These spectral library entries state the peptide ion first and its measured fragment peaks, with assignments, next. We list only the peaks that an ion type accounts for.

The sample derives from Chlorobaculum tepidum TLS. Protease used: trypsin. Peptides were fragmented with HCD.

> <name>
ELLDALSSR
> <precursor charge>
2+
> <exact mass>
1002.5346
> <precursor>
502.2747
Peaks
183.113:34 "int. LS-H2O"; 187.071:28 "int. DA"; 201.123:60 "int. LS"; 215.139:684 "a2"; 225.123:100 "b2-H2O"
229.118:148 "int. LD"; 243.134:241 "b2"; 245.124:46 "y2-NH3"; 262.151:74 "y2"; 300.156:87 "int. LDA"
332.157:60 "y3-NH3"; 338.208:91 "b3-H2O"; 349.183:296 "y3"; 453.234:153 "b4-H2O"; 462.267:324 "y4"
515.293:25 "y5-H2O"; 533.304:659 "y5"; 630.320:50 "y6-H2O"; 648.331:1000 "y6"; 743.403:46 "y7-H2O"
761.414:703 "y7"
Confidence: 0.99